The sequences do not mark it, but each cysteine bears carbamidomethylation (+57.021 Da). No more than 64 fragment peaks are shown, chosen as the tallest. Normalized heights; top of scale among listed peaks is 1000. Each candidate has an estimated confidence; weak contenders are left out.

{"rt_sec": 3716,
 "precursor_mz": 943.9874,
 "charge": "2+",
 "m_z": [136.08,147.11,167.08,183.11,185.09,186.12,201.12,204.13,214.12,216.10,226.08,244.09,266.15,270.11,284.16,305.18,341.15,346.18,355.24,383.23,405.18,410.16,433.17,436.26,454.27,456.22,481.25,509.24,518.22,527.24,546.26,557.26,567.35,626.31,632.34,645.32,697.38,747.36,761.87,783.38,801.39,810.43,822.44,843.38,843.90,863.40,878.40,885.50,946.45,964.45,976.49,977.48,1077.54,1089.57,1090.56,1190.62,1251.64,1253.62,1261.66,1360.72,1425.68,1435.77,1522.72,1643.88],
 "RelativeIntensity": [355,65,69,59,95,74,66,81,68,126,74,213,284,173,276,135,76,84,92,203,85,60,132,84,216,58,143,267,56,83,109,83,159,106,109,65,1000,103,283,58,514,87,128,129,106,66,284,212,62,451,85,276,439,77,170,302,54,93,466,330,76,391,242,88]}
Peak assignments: y1 147.11, y4 456.22, y5 557.26, y7 801.39, y8 964.45, y9 1077.54, y10 1190.62, y11 1261.66, y12 1360.72, y15 1643.88, y15++ 822.44, b2 244.09, b3 341.15, b5 527.24, b6 626.31, b8 810.43, y7-H2O 783.38, y8-H2O 946.45, b2-H2O 226.08, a2 216.10, internal-PS-H2O 167.08, internal-PS 185.09, internal-PFT 346.18, internal-PSVV 383.23, internal-PSVVA 454.27, internal-PSVVAI 567.35, imm Y 136.08
Possible sequences:
- NEPSVVAIIYPFTGDHK [99%]
Modifications: none; Formula: C87H131N21O26; Calculated monoisotopic mass: 1885.9574 Da; Precursor error: +1.5 ppm; Matched intensity: 45%; Bond coverage: 11 of 16; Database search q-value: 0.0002; Species: Psylliodes chrysocephalus; Neutral mass: 1885.960 Da

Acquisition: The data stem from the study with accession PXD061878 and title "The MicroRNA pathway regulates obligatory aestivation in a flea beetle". Species sampled: Psylliodes chrysocephalus. Recorded for this sample: material: whole body, adult females (pool of 4). Digestion: trypsin. Fragmentation: HCD; instrument: Q Exactive.